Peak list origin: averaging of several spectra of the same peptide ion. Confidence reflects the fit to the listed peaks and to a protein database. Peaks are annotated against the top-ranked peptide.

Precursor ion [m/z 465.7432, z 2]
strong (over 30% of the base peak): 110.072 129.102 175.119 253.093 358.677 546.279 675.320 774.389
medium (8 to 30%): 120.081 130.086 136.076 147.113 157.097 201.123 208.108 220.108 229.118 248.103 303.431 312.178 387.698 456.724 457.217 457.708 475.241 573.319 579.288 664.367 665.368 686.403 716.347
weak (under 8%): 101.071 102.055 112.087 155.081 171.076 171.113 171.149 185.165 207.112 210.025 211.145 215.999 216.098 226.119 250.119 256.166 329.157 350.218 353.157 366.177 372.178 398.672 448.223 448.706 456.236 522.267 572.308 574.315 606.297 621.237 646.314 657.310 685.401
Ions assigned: 175.12 y1 | 312.18 y2 | 475.24 y3 | 546.28 y4 | 675.32 y5 | 774.39 y6 | 387.70 y6^2+ | 157.10 b2 | 256.17 b3 | 657.31 y5-18 | 329.16 y5-18^2+ | 129.10 a2 | 201.12 internal VE-28 | 229.12 internal VE | 102.06 imm. E | 110.07 imm. H | 112.09 imm. R-17 | 136.08 imm. Y
Candidates, best first:
1. GVVEAYHR (99%)
Formula: C41H63N13O12 | Matched intensity: 48% | Backbone bonds with an ion: 6 of 7 | Source protein: Leucyl/phenylalanyl-tRNA--protein transferase (aat, P0A8P1) | Residues: 115-122

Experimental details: The analysed material came from Escherichia coli. Fragmentation: HCD.